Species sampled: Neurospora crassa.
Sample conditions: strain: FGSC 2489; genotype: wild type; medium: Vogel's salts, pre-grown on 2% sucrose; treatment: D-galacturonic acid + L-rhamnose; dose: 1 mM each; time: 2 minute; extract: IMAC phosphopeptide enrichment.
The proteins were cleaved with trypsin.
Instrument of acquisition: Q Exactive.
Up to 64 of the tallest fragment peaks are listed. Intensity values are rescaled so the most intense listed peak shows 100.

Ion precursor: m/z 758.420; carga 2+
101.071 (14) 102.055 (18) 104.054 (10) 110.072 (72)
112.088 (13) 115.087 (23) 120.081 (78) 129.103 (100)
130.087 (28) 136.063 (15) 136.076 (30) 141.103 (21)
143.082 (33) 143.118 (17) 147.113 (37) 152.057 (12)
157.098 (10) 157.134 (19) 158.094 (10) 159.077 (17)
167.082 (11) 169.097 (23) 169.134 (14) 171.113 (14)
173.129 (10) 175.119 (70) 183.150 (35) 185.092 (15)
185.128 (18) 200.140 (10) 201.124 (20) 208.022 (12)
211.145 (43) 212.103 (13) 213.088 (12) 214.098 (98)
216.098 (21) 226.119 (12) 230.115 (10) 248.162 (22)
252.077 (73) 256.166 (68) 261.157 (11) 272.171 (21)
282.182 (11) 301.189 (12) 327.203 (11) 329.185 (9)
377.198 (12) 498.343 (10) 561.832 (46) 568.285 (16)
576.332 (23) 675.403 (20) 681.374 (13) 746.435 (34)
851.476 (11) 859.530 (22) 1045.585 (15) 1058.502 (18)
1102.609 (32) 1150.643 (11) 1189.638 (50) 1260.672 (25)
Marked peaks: 175.119 -> y1 +R; 377.198 -> y3 +MA; 576.332 -> y5 +AK; 675.403 -> y6 +V; 746.435 -> y7 +A; 859.530 -> y8 +L; 1045.585 -> y10 +GE; 1102.609 -> y11 +G; 1189.638 -> y12 +S; 1260.672 -> y13 +A; 143.082 -> b2 +AA; 256.166 -> b3 +L; 327.203 -> b4 +A; 158.094 -> y1-NH3; 115.087 -> a2; 216.098 -> ASG internal; 329.185 -> LASG internal; 102.055 -> immonium E; 104.054 -> immonium M; 112.088 -> immonium R-NH3
Assignment: AALASGGELAVAKMAR (prob. 99%)
Mods: none
Calculated monoisotopic mass: 1514.8239 Da
Backbone bonds with an ion: 11 of 15
Taxon: Neurospora crassa
Precursor neutral mass: 1514.825 Da
Stretches of unproven order: G7-E8, A12-K13, M14-A15